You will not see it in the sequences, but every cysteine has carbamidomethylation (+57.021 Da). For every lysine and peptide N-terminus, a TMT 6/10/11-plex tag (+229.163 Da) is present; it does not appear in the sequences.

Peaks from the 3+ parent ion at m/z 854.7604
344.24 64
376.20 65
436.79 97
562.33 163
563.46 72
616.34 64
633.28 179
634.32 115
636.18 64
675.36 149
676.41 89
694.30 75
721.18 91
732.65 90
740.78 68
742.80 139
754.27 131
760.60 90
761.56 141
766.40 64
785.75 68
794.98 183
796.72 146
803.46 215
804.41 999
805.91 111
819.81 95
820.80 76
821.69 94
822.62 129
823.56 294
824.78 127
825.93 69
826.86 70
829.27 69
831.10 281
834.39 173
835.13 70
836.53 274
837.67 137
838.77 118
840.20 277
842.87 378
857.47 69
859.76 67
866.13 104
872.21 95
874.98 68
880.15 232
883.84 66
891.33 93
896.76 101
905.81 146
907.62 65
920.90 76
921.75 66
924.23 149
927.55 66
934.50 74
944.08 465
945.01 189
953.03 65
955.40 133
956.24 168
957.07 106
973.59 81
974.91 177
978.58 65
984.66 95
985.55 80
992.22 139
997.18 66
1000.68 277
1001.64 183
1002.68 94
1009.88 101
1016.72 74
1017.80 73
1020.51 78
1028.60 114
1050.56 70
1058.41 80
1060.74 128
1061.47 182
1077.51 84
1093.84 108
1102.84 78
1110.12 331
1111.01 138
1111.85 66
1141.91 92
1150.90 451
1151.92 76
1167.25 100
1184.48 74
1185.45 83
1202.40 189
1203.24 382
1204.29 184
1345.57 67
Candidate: HFAEAVN[Deamidated]WCDEGLQIDAK, probability 75%; HFAEAVNWCDEGLQ[Deamidated]IDAK, probability 15%
Too few site-determining ions to place the modification firmly.
Organism: Homo sapiens
Observed mass: 2561.259 Da
Ion assignments (best match): 376.20 is y1 | 562.33 is y3 | 563.46 is y3 iso1 | 675.36 is y4 | 803.46 is y5 | 840.20 is y12++ | 944.08 is b14++ | 973.59 is y7 | 1058.41 is b16++ | 1093.84 is b17++ | 1185.45 is b8 | 1345.57 is b9

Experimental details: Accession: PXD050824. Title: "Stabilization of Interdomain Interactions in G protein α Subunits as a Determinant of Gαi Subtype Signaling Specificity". Species of origin: Homo sapiens. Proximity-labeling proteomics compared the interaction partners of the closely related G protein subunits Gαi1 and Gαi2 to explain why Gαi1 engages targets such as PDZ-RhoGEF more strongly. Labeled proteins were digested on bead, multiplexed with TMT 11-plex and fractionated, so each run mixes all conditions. The protease here was trypsin. For these measurements the instrument was Orbitrap Fusion and fragmentation was done by CID. Expect fragment mass errors of up to 0.5 m/z.